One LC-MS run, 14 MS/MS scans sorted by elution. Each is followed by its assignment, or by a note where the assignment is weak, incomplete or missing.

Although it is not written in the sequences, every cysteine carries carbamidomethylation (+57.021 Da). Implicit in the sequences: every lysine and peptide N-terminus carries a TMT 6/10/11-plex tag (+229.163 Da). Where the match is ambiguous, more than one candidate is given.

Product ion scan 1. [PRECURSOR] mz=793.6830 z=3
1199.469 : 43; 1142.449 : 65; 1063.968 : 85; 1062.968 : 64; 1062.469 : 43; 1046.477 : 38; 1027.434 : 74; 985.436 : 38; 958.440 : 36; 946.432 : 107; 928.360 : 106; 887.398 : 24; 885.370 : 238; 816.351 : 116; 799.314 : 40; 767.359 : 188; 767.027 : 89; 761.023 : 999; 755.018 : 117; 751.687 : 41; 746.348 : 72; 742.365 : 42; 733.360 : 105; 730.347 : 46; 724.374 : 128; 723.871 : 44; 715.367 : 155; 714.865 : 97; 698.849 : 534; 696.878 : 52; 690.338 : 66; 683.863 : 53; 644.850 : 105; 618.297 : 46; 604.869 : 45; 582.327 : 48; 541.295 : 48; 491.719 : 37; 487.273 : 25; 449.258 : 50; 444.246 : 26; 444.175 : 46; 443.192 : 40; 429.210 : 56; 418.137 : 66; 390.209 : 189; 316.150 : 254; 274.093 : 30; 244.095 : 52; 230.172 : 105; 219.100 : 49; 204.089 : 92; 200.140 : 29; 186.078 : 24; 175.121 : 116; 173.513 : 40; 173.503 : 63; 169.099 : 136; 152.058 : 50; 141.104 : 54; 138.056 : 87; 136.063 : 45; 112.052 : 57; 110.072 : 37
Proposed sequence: SSHCDS[Phospho]PPRSQTPQDTNR
Match probability: 0.90
PTMs: phosphorylation on S6
Elemental formula: C88[13C]4H149N31[15N]O38PS
Precursor error: -0.1 ppm
Protein: BCL2/adenovirus E1B 19 kDa protein-interacting protein 3 (BNIP3, Q12983)
Neutral mass: 2378.027 Da
Assigned peaks: 761.023 -> p-H3PO4^3+ | 698.849 -> y12^2+ | 885.370 -> b6-H3PO4 | 390.209 -> y3 | 816.351 -> b5 | 175.121 -> y1 | 946.432 -> b15-H3PO4^2+ | 230.172 -> intact tag | 733.360 -> y13-H3PO4^2+ | 690.338 -> y12-NH3^2+ | 244.095 -> internal QD | 541.295 -> b3 | 618.297 -> b9-H3PO4^2+ | 730.347 -> y6 | 443.192 -> b6-H3PO4^2+ | 1046.477 -> y9 | 110.072 -> imm H | 491.719 -> b7-H3PO4^2+

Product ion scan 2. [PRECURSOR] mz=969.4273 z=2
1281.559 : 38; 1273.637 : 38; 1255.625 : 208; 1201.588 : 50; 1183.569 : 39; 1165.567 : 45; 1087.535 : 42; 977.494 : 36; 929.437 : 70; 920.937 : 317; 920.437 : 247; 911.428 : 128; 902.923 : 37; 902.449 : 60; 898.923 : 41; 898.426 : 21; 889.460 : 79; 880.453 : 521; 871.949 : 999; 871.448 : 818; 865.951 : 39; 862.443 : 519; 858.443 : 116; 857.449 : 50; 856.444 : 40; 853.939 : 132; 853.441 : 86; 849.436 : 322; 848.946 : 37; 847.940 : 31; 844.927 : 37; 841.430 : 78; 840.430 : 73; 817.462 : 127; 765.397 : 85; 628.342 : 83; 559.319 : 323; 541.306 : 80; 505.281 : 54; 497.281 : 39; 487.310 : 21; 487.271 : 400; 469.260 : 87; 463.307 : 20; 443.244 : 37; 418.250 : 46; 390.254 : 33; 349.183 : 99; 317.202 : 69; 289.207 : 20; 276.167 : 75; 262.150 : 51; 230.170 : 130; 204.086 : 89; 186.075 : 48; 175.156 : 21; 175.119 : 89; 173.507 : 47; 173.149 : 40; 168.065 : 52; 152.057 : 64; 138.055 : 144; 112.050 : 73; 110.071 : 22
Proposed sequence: STS[Phospho]PAGQHHS[Phospho]PISSR
Match probability: 0.98
PTMs: phosphorylation on S3 and phosphorylation on S10
Elemental formula: C71[13C]4H123N24[15N]O31P2
Precursor error: +0.2 ppm
Protein: Zinc finger CCCH domain-containing protein 13 (ZC3H13, Q5T200)
Neutral mass: 1936.840 Da
Assigned peaks: 487.271 -> b3-H3PO4 | 559.319 -> y5 | 920.937 -> p-H3PO4^2+ isotope | 920.437 -> p-H3PO4^2+ | 1255.625 -> y12-H3PO4 | 230.170 -> intact tag | 349.183 -> y3 | 175.119 -> y1 | 765.397 -> y7-H3PO4 | 628.342 -> y6-H3PO4 | 541.306 -> y5-H2O | 317.202 -> b1 | 262.150 -> y2 | 418.250 -> b2 | 1087.535 -> y10-H3PO4 | 1281.559 -> b10-H3PO4 | 977.494 -> b8-H3PO4 | 390.254 -> a2 | 110.071 -> imm H | 289.207 -> a1

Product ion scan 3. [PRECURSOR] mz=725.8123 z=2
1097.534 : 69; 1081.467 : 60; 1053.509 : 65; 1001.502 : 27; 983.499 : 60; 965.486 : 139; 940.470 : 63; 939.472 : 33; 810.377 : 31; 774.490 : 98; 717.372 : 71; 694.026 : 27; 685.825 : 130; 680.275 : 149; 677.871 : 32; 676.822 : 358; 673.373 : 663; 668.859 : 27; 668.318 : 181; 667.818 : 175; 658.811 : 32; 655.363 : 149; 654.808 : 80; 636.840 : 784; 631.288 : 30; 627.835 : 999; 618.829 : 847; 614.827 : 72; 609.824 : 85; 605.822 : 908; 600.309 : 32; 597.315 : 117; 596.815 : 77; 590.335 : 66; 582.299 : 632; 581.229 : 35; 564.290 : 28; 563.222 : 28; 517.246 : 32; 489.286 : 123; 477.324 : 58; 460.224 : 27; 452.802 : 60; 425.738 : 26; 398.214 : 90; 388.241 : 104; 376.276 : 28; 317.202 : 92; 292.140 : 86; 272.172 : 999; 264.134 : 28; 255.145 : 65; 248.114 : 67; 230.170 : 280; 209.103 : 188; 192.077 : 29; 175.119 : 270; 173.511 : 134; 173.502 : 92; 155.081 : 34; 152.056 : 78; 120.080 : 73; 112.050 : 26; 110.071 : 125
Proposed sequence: SATTT[Phospho]PSGS[Phospho]PR
Match probability: 0.98
PTMs: phosphorylation on T5 and phosphorylation on S9
Elemental formula: C50[13C]4H94N15[15N]O26P2
Precursor error: -0.3 ppm
Protein: AP2-associated protein kinase 1 (AAK1, Q2M2I8)
Neutral mass: 1449.610 Da
Assigned peaks: 272.172 -> y2 | 673.373 -> b5-H3PO4 | 582.299 -> y6-H3PO4 | 676.822 -> p-H3PO4^2+ | 230.170 -> intact tag | 175.119 -> y1 | 680.275 -> y6 | 489.286 -> b3 | 388.241 -> b2 | 317.202 -> b1 | 398.214 -> y4-H3PO4 | 590.335 -> b4 | 255.145 -> y2-NH3 | 1081.467 -> b9-H3PO4

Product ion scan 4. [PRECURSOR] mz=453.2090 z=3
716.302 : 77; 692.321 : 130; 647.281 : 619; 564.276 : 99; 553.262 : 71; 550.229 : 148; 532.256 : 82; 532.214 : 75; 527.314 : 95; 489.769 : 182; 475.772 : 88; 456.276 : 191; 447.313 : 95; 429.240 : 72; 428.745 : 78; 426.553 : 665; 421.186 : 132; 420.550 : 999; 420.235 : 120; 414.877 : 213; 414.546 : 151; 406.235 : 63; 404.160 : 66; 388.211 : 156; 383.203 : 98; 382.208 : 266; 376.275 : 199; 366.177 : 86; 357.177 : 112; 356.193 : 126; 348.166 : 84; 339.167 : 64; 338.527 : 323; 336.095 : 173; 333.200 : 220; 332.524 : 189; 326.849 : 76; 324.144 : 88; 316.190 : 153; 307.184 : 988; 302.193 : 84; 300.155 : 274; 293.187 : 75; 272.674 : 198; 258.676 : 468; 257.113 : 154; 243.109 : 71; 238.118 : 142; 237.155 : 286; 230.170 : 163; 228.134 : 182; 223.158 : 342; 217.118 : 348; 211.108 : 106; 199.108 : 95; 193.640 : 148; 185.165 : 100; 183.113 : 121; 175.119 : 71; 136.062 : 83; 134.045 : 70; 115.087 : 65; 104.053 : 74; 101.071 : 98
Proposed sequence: RSAS[Phospho]PERMD
Match probability: 0.99
PTMs: phosphorylation on S4
Elemental formula: C48[13C]4H90N16[15N]O21PS
Precursor error: -0.6 ppm
Protein: Serine/arginine-rich splicing factor 7 (SRSF7, Q16629)
Neutral mass: 1356.605 Da
Assigned peaks: 420.550 -> p-H3PO4^3+ | 307.184 -> b4-H3PO4^2+ | 647.281 -> y5 | 237.155 -> b2^2+ | 272.674 -> b3^2+ | 456.276 -> b2-NH3 | 336.095 -> internal AS[Phospho]P | 230.170 -> intact tag | 550.229 -> y4 | 193.640 -> b1^2+ | 421.186 -> y3 | 420.235 -> b6-H3PO4^2+ | 383.203 -> internal PER | 527.314 -> b3-NH3 | 324.144 -> y5^2+ | 716.302 -> y6-H3PO4 | 532.214 -> y4-H2O | 104.053 -> imm M | 134.045 -> y1 | 404.160 -> y3-NH3

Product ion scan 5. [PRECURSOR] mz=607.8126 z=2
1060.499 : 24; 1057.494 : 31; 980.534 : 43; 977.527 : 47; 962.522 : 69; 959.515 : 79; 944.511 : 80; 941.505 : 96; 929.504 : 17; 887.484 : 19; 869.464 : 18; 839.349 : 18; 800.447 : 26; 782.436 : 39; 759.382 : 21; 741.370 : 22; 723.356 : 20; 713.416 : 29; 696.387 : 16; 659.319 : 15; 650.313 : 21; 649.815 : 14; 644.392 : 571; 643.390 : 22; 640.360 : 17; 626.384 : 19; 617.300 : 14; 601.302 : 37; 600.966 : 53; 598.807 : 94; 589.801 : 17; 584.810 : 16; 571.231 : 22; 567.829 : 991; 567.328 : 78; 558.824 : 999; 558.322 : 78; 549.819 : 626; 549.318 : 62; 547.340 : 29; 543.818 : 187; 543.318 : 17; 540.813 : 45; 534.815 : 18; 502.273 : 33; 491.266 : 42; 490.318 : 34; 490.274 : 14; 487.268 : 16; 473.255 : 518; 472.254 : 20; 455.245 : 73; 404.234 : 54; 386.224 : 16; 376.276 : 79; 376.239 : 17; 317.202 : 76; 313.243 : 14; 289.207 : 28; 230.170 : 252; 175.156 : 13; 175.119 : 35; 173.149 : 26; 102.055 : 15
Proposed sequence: SSS[Phospho]PGNK
Match probability: 0.99
PTMs: phosphorylation on S3
Elemental formula: C42[13C]8H86N11[15N]2O19P
Precursor error: -0.3 ppm
Protein: Probable ATP-dependent RNA helicase DDX46 (DDX46, Q7L014)
Neutral mass: 1213.611 Da
Assigned peaks: 558.824 -> p-H3PO4^2+ | 644.392 -> y4 | 473.255 -> b3-H3PO4 | 230.170 -> intact tag | 598.807 -> p-H2O^2+ | 376.276 -> y1 | 317.202 -> b1 | 404.234 -> b2 | 490.318 -> y2 | 713.416 -> y5-H3PO4 | 547.340 -> y3 | 289.207 -> a1 | 800.447 -> y6-H3PO4 | 741.370 -> b6-H3PO4 | 571.231 -> b3 | 626.384 -> y4-H2O | 839.349 -> b6 | 376.239 -> a2 | 386.224 -> b2-H2O

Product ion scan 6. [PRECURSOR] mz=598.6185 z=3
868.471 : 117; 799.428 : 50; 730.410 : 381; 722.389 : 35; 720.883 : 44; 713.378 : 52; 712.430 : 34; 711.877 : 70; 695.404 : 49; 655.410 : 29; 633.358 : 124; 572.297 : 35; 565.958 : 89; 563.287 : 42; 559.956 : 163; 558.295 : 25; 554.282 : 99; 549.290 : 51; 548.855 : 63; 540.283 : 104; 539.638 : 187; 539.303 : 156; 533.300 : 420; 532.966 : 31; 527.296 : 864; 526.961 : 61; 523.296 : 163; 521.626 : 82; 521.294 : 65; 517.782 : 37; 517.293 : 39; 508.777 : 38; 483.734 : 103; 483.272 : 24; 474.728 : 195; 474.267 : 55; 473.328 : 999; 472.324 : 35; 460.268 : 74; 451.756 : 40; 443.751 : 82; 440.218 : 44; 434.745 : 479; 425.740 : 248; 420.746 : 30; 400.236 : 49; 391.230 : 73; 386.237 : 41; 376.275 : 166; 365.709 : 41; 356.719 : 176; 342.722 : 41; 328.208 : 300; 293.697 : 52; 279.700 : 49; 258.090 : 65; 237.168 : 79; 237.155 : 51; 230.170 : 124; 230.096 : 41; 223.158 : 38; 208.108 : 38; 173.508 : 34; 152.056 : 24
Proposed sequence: RSLS[Phospho]GSS[Phospho]PCPK
Match probability: 0.80
Also possible: RSLS[Phospho]GS[Phospho]SPCPK (0.20)
Protein: Serine/arginine repetitive matrix protein 2 (SRRM2, Q9UQ35)
Neutral mass: 1792.834 Da
Assigned peaks under the best match: 473.328 -> y2 | 730.410 -> y4 | 328.208 -> b4-H3PO4^2+ | 356.719 -> b5-H3PO4^2+ | 376.275 -> y1 | 633.358 -> y3 | 230.170 -> intact tag | 483.734 -> b7-H3PO4^2+ | 565.958 -> p-H3PO4^3+ | 237.168 -> y2^2+ | 293.697 -> b3^2+ | 713.378 -> y4-NH3 | 237.155 -> b2^2+ | 799.428 -> y5-H3PO4 | 400.236 -> b6-H3PO4^2+ | 440.218 -> b6-H2O^2+ | 365.709 -> y4^2+ | 712.430 -> b5-H3PO4 | 655.410 -> b4-H3PO4

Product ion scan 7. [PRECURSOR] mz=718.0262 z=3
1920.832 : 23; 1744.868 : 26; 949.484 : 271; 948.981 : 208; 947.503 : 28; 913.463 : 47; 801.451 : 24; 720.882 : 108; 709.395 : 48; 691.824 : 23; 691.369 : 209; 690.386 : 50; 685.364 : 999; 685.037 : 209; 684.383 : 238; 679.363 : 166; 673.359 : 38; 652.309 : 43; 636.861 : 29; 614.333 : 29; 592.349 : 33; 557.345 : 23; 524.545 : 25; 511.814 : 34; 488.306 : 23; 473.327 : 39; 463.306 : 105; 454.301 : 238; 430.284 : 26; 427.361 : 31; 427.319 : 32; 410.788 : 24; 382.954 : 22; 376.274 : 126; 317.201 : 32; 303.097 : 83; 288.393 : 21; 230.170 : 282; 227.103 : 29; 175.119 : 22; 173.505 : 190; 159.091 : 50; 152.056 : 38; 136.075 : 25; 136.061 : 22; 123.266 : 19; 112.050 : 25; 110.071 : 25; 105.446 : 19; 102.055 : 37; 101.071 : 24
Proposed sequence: SLS[Phospho]DSESDDSKSK
Match probability: 0.90
PTMs: phosphorylation on S3
Elemental formula: C77[13C]12H150N18[15N]3O37P
Precursor error: +0.7 ppm
Protein: Chromobox protein homolog 3 (CBX3, Q13185)
Neutral mass: 2151.057 Da
Assigned peaks: 685.364 -> p-H3PO4^3+ | 230.170 -> intact tag | 454.301 -> y4^2+ | 376.274 -> y1 | 720.882 -> y9^2+ | 463.306 -> y2 | 102.055 -> imm E | 511.814 -> y5^2+ | 317.201 -> b1 | 614.333 -> b4-H3PO4 | 430.284 -> b2 | 410.788 -> y3^2+

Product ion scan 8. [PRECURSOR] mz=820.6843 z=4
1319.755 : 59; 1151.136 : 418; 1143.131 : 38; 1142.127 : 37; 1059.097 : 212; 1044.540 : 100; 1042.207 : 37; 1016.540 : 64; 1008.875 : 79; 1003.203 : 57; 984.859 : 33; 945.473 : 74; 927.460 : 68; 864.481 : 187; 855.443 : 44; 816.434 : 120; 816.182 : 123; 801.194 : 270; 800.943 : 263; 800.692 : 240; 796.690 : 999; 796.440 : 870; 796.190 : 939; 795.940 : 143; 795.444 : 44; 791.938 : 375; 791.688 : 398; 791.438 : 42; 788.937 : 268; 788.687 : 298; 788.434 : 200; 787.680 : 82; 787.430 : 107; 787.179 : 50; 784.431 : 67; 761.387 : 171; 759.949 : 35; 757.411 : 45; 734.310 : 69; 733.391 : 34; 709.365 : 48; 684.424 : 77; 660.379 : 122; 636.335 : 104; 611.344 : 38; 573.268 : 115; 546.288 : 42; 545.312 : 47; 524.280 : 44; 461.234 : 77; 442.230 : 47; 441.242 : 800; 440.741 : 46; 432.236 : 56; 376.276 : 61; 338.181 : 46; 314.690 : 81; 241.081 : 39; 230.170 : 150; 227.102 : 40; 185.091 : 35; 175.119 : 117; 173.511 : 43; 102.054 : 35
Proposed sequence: AGGGRPSS[Phospho]PSPSVVSEKEKEELER
Match probability: 0.85
PTMs: phosphorylation on S8
Elemental formula: C128[13C]12H235N35[15N]3O49P
Precursor error: -1.1 ppm
Protein: Calcium-dependent secretion activator 1 (CADPS, Q9ULU8)
Neutral mass: 3278.708 Da
Assigned peaks: 796.690 -> p-H3PO4^4+ 2nd isotope | 796.190 -> p-H3PO4^4+ | 796.440 -> p-H3PO4^4+ isotope | 441.242 -> b8-H3PO4^2+ | 1151.136 -> y16^2+ | 1059.097 -> y14^2+ | 230.170 -> intact tag | 816.182 -> p-H2O^4+ | 816.434 -> p-NH3^4+ | 175.119 -> y1 | 573.268 -> b10-H2O^2+ | 314.690 -> b5^2+ | 546.288 -> y4 | 611.344 -> b5-NH3 | 1142.127 -> y16-H2O^2+ | 102.054 -> imm E | 759.949 -> y8^2+

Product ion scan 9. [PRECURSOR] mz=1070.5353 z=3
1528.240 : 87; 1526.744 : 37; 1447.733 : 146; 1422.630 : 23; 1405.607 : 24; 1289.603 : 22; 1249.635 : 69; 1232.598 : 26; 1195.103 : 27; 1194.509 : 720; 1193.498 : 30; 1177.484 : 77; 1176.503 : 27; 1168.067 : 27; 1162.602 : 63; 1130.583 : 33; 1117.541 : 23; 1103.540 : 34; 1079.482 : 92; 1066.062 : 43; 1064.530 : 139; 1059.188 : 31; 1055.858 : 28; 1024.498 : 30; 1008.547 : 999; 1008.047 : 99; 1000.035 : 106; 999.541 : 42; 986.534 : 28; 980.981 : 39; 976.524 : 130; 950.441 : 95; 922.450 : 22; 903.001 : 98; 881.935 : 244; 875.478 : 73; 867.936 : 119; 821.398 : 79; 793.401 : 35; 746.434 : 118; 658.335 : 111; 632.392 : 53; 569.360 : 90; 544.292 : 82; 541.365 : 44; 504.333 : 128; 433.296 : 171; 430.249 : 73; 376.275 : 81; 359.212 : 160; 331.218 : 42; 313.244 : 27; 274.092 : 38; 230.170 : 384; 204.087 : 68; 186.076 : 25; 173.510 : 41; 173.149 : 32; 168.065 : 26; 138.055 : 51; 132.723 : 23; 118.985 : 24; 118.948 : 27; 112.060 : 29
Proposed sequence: EANNYEEDPNKPTSWTENQAGK
Match probability: 0.99
PTMs: only the fixed ones
Elemental formula: C130[13C]12H216N33[15N]3O48
Precursor error: -1.3 ppm
Protein: Secretogranin-3 (SCG3, Q8WXD2)
Neutral mass: 3208.584 Da
Assigned peaks: 1008.547 -> y14^2+ | 1194.509 -> b8 | 230.170 -> intact tag | 881.935 -> b11^2+ | 433.296 -> y2 | 359.212 -> b1 | 1447.733 -> y11 | 1064.530 -> p-H2O^3+ | 976.524 -> y7 | 504.333 -> y3 | 746.434 -> y5 | 658.335 -> b4 | 1000.035 -> y14-NH3^2+ | 903.001 -> y12^2+ | 950.441 -> b6 | 1079.482 -> b7 | 569.360 -> internal PNK | 544.292 -> b3 | 376.275 -> y1 | 821.398 -> b5 | 1177.484 -> b8-NH3 | 875.478 -> y6 | 430.249 -> b2 | 1249.635 -> y9 | 1162.602 -> y8 | 632.392 -> y4 | 1066.062 -> y15^2+ | 331.218 -> a1 | 999.541 -> y14-H2O^2+ | 980.981 -> b13^2+ | 793.401 -> a5 | 1130.583 -> y16^2+ | 1024.498 -> b14^2+ | 1195.103 -> y17^2+ | 1168.067 -> b16^2+ | 1176.503 -> b8-H2O | 1405.607 -> b10 | 1117.541 -> b15^2+ | 1289.603 -> b18^2+ | 922.450 -> a6

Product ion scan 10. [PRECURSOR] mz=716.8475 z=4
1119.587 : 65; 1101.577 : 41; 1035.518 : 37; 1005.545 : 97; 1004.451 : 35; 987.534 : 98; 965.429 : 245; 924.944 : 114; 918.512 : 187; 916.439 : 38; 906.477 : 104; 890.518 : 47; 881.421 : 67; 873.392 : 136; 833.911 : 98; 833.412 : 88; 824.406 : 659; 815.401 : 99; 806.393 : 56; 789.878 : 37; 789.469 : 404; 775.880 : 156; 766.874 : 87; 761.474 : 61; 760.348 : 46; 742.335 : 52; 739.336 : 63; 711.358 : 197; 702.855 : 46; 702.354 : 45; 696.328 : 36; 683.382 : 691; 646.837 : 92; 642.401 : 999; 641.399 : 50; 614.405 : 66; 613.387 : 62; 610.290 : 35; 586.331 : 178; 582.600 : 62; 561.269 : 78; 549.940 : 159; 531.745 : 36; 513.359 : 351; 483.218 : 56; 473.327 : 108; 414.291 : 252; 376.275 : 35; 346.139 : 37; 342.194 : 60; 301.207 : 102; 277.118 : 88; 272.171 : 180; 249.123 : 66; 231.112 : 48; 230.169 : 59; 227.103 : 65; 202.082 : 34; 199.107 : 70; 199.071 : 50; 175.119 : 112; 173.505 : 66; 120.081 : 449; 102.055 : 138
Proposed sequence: ALVEFESNPEETREPGS[Phospho]PPSVQR
Match probability: 0.99
PTMs: phosphorylation on S17
Elemental formula: C117[13C]4H192N32[15N]O45P
Precursor error: +0.6 ppm
Protein: Coiled-coil domain-containing protein 86 (CCDC86, Q9H6F5)
Neutral mass: 2863.361 Da
Assigned peaks: 642.401 -> b4 | 683.382 -> y6 | 824.406 -> y15-H3PO4^2+ | 120.081 -> imm F | 789.469 -> b5 | 513.359 -> b3 | 414.291 -> b2 | 711.358 -> y13-H3PO4^2+ | 918.512 -> b6 | 586.331 -> y5 | 775.880 -> y14-H3PO4^2+ | 102.055 -> imm E | 873.392 -> y15^2+ | 924.944 -> y17-H3PO4^2+ | 175.119 -> y1 | 906.477 -> y9-H3PO4 | 301.207 -> b1 | 987.534 -> b7-H2O | 1005.545 -> b7 | 646.837 -> y12-H3PO4^2+ | 277.118 -> internal EF | 199.107 -> internal PE-CO | 881.421 -> y16-H3PO4^2+ | 249.123 -> internal EF-CO | 614.405 -> a4 | 227.103 -> internal PE | 1119.587 -> b8 | 582.600 -> y15^3+ | 761.474 -> a5 | 342.194 -> y6^2+ | 230.169 -> intact tag | 742.335 -> internal PEETRE | 890.518 -> a6 | 760.348 -> y13^2+ | 1101.577 -> b8-H2O | 1035.518 -> y10-H3PO4 | 1004.451 -> y9 | 202.082 -> internal SN

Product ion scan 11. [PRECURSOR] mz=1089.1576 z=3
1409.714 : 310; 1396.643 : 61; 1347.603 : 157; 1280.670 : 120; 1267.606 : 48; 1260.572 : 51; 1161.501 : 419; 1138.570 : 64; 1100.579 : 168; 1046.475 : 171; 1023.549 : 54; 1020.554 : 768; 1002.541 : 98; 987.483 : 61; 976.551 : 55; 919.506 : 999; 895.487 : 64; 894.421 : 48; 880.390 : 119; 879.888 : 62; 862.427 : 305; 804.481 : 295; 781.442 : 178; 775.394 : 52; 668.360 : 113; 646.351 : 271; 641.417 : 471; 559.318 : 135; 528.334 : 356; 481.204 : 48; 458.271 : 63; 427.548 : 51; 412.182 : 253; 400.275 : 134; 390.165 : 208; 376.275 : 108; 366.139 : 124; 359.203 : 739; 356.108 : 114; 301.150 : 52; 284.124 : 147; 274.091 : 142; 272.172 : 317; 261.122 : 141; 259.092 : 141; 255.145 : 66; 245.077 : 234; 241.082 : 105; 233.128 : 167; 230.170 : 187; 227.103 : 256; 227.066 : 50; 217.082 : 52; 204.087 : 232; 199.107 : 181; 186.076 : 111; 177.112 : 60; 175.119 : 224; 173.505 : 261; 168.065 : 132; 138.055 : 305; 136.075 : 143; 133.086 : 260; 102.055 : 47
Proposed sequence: GIQLYDTPYEPEGQSVDS[Phospho]DSESTVSPR
Match probability: 0.95
PTMs: phosphorylation on S18
Elemental formula: C133[13C]4H211N33[15N]O56P
Precursor error: -1.2 ppm
Protein: SH2 domain-containing adapter protein B (SHB, Q15464)
Neutral mass: 3264.451 Da
Assigned peaks: 919.506 -> b6 | 1020.554 -> b7 | 359.203 -> y3 | 641.417 -> b4 | 1161.501 -> y11-H3PO4 | 528.334 -> b3 | 272.172 -> y2 | 1409.714 -> b10 | 862.427 -> y8 | 804.481 -> b5 | 646.351 -> y6 | 227.103 -> internal EP | 412.182 -> internal PEGQ | 175.119 -> y1 | 390.165 -> internal PYE | 230.170 -> intact tag | 199.107 -> internal TP | 1046.475 -> y10-H3PO4 | 1100.579 -> b8-NH3 | 233.128 -> internal PY-CO | 1347.603 -> y13-H3PO4 | 284.124 -> internal PEG | 136.075 -> imm Y | 261.122 -> internal PY | 559.318 -> y5 | 400.275 -> b2 | 1280.670 -> b9 | 880.390 -> y17-H3PO4^2+ isotope | 1002.541 -> b7-H2O | 255.145 -> y2-NH3 | 458.271 -> y4 | 879.888 -> y17-H3PO4^2+ | 217.082 -> internal DT | 775.394 -> y7 | 1260.572 -> y12-H3PO4 | 102.055 -> imm E

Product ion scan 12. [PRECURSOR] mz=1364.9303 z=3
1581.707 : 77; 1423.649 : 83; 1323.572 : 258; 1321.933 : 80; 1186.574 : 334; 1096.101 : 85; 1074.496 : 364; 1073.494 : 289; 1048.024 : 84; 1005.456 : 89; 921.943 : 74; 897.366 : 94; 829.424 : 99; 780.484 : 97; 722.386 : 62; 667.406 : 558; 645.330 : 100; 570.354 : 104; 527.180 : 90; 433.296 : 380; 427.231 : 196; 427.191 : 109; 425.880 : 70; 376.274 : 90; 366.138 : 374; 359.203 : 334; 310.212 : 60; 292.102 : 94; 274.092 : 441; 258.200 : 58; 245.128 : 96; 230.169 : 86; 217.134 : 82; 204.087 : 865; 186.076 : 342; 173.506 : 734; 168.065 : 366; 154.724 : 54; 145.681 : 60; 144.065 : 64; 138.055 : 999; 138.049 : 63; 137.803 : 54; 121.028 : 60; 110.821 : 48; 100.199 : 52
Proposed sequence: GAVENEEDLPELS[Phospho]DSGDEAAWEDEDDADLPHGK
Match probability: 0.45
Also possible: GAVENEEDLPELSDS[Phospho]GDEAAWEDEDDADLPHGK (0.40)
Protein: Protein arginine N-methyltransferase 3 (PRMT3, O60678)
Neutral mass: 4091.769 Da
Assigned peaks under the best match: 667.406 -> y4 | 433.296 -> y2 | 1074.496 -> b8 isotope | 1186.574 -> b9 | 1073.494 -> b8 | 570.354 -> y3 | 829.424 -> b6 | 780.484 -> y5 | 376.274 -> y1 | 1005.456 -> y16-NH3^2+ | 230.169 -> intact tag | 1423.649 -> y11-NH3

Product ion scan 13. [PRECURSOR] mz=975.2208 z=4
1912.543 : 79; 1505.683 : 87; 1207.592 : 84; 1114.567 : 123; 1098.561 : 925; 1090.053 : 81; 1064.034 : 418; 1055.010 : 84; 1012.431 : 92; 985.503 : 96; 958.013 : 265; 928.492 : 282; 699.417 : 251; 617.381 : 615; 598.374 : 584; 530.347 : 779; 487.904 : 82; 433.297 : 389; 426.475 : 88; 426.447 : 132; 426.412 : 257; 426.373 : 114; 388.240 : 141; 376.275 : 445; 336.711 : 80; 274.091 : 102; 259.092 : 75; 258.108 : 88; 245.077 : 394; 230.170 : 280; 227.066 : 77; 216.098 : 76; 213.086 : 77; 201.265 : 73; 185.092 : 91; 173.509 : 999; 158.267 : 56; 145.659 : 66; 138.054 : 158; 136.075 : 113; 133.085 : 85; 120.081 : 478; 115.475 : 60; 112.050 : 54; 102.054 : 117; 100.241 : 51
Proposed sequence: ASPITNDGEDEFVPS[Phospho]DGLDKDEYTFSPGK
Match probability: 0.80
Also possible: ASPITNDGEDEFVPSDGLDKDEYT[Phospho]FSPGK (0.05)
Protein: DNA topoisomerase 2-beta (TOP2B, Q02880)
Neutral mass: 3896.854 Da
Assigned peaks under the best match: 1098.561 -> y16-H3PO4^2+ | 530.347 -> y3 | 617.381 -> y4 | 598.374 -> b4 | 120.081 -> imm F | 376.275 -> y1 | 245.077 -> internal ED | 433.297 -> y2 | 928.492 -> b7 | 230.170 -> intact tag | 958.013 -> y13^2+ | 699.417 -> b5 | 388.240 -> b2 | 1114.567 -> b9 | 102.054 -> imm E | 136.075 -> imm Y | 985.503 -> b8 | 185.092 -> internal SP | 1505.683 -> b12 | 227.066 -> internal ED-H2O | 216.098 -> internal TN

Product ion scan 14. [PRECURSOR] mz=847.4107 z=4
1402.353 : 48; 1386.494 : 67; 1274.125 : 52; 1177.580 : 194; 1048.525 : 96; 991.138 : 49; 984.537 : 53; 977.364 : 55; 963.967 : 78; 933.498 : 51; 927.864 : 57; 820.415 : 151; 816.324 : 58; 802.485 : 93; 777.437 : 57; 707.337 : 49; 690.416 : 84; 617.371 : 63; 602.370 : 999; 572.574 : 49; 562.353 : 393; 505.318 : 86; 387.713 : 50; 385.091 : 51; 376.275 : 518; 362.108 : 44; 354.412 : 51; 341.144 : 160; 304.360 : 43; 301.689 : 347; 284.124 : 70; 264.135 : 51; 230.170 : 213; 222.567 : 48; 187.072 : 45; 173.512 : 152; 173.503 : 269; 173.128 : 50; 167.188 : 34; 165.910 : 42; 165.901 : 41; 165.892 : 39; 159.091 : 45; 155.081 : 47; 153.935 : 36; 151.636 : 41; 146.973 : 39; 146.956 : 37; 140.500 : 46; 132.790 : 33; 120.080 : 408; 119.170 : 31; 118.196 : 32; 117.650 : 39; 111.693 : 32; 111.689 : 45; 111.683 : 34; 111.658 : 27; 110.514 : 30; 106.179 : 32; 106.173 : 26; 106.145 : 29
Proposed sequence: GWM[Oxidation]SILDEPGEPPS[Phospho]PSLTTTSTSQWK
Match probability: 0.40
Also possible: GWM[Oxidation]SILDEPGEPPSPSLTTTS[Phospho]TSQWK (0.15); GWM[Oxidation]SILDEPGEPPSPS[Phospho]LTTTSTSQWK (0.10); GWM[Oxidation]SILDEPGEPPSPSLTTT[Phospho]STSQWK (0.10)
Neutral mass: 3385.614 Da
Assigned peaks under the best match: 376.275 -> y1 | 562.353 -> y2 | 230.170 -> intact tag | 1177.580 -> b8 | 820.415 -> b5 | 1048.525 -> b7 | 690.416 -> y3 | 963.967 -> y15^2+ | 284.124 -> internal EPG | 777.437 -> y4 | 933.498 -> b6 | 707.337 -> b4 | 159.091 -> imm W | 362.108 -> internal PPS[Phospho]

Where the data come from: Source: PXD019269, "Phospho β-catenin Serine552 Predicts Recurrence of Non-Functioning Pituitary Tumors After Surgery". The sample was sourced from Homo sapiens. The sample was digested using trypsin. MS2 spectra: HCD, acquired on LTQ Orbitrap.